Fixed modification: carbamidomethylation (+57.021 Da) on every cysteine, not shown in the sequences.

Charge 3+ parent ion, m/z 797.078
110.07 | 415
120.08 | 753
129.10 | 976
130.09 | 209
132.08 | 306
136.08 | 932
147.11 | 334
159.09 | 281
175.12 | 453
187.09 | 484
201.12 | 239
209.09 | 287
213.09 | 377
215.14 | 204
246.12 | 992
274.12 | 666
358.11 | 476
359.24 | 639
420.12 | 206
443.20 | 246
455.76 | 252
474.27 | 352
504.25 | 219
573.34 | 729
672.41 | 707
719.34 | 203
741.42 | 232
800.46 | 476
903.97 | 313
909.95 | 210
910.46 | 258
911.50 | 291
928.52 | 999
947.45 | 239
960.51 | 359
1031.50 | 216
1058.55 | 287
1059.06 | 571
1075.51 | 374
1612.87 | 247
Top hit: SWPDYKGGTIDQIQQVVDALR
Certainty: highly likely
Next best: none in contention
Mods: none
Chemical formula: C106H165N29O34
Share of listed intensity explained: 57%
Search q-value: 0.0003
Species: Prevotella intermedia
Ions assigned: y8 928.52, a2 246.12, immonium Y 136.08, y5 573.34, y6 672.41, b2 274.12, y3 359.24, y19++ isotope 1059.06, y7 800.46, y1 175.12, internal PD 213.09, y4 474.27, y8-NH3 911.50, y19++ 1058.55, immonium W 159.09, y8-H2O++ 455.76, y15 1612.87, internal PDYK 504.25, internal TI 215.14

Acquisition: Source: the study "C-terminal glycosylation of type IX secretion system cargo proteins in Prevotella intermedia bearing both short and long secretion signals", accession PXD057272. The sample was obtained from Prevotella intermedia ATCC 25611 = DSM 20706. Sample conditions: strain: ATCC 25611; medium: brain-heart infusion and tryptic soy broth with hemin, vitamin K and cysteine; time: 24 h growth. Cleaved with trypsin. Instrument: Orbitrap Fusion Lumos.